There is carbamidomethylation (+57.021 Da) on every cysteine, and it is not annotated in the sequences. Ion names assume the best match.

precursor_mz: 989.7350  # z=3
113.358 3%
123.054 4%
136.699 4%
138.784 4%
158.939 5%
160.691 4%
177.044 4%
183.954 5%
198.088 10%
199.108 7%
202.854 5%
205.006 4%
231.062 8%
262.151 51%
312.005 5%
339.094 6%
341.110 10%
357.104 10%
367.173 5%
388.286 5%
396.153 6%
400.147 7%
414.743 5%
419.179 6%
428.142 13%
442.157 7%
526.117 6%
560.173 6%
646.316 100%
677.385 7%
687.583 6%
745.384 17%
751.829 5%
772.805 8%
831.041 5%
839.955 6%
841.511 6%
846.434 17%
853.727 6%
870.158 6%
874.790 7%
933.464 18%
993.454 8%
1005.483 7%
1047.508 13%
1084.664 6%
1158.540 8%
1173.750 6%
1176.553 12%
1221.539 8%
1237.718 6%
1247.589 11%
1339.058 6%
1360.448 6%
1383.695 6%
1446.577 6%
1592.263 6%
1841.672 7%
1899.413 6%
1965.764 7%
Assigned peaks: 262.15 is y2 +SR, 646.32 is y6, 745.38 is y7 +V, 846.43 is y8 +T, 933.46 is y9 +S, 1047.51 is y10 +N, 1176.55 is y11 +E, 1247.59 is y12 +A, 1221.54 is y22²⁺, 231.06 is b2 +DD, 526.12 is b5 +S[+79.9663]GA, 1158.54 is y11-H2O, 357.10 is b4-H3PO4, 428.14 is b5-H3PO4, 199.11 is internal-PT, 367.17 is internal-THQ
Peptide candidates:
* DDS[+79.9663]GAEDNVDTHQQQAENSTVPTADSR: fairly confident, 90%
PTMs: phosphorylation on S3; Theoretical neutral mass: 2966.1799 Da; Mass error: +1.1 ppm; Bond coverage: 10 of 26; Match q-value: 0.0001; Source protein: RING finger and SPRY domain-containing protein 1 (Rspry1, Q8BVR6); Precursor neutral mass: 2966.183 Da

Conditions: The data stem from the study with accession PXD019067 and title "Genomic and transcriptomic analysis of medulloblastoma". The material is from Mus musculus. Protease: trypsin. Analysis was carried out on LTQ Orbitrap Elite.